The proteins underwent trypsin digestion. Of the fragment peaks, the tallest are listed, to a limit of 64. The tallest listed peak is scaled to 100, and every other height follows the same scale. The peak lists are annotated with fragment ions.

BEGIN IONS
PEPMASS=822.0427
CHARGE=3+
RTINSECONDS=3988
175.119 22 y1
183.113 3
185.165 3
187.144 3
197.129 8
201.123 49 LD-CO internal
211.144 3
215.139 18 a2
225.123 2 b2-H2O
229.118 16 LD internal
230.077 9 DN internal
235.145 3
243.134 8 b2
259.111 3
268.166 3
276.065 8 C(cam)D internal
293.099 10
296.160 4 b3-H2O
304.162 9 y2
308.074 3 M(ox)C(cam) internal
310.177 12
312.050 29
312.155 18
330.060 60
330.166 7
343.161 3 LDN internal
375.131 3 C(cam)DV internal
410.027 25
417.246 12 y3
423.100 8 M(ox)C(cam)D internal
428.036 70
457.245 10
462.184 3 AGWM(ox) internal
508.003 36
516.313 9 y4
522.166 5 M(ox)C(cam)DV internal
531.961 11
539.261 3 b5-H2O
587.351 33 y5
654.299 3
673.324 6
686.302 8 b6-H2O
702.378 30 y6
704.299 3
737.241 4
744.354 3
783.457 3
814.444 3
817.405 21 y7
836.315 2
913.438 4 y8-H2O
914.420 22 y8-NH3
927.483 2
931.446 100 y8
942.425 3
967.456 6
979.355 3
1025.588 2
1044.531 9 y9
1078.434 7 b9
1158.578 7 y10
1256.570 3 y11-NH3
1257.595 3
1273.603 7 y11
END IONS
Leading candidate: ELAGWM(ox)C(cam)DVLDNINDDAVIER (confident, 99%)
Precursor error: +0.7 ppm; Matched intensity: 55%; Backbone bonds with an ion: 13 of 20; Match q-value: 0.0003